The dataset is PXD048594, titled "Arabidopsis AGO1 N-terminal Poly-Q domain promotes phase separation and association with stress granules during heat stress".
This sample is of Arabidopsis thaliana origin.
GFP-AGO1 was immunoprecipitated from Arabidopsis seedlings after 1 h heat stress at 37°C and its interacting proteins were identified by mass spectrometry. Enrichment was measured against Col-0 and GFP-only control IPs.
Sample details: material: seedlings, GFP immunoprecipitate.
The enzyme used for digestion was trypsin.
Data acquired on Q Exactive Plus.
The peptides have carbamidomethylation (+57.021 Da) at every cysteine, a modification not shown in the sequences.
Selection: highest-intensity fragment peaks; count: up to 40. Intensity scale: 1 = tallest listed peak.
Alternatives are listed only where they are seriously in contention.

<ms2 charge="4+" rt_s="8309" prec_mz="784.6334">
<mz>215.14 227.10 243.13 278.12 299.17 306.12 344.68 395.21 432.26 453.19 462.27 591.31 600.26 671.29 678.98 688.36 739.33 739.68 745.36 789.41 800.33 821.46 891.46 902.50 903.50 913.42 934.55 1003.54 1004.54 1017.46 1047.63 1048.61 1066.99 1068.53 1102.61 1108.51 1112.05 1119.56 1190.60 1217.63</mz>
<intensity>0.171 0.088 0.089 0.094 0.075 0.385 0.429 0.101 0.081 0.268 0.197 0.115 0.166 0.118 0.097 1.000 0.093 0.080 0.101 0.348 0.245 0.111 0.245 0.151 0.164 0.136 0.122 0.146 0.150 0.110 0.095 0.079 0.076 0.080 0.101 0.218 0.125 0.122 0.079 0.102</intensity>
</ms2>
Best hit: AN(-nh3)HFFAELPDKDLHHYDVTITPEVTSR, probability 70%; none of these, probability 30%
Measured neutral mass: 3134.504 Da
Fragment assignments: 462.27 [y4] | 591.31 [y5] | 688.36 [y6] | 344.68 [y6 2+] | 789.41 [y7] | 395.21 [y7 2+] | 902.50 [y8] | 1003.54 [y9] | 1102.61 [y10] | 1217.63 [y11] | 1112.05 [y19 2+] | 306.12 [b3] | 453.19 [b4] | 600.26 [b5] | 671.29 [b6] | 800.33 [b7] | 913.42 [b8] | 1017.46 [b17 2+] | 1066.99 [b18 2+] | 1108.51 [b19-H2O 2+] | 278.12 [a3] | 215.14 [int. TI] | 227.10 [int. PE] | 243.13 [int. EL] | 903.50 [y8 M+1] | 1004.54 [y9 M+1]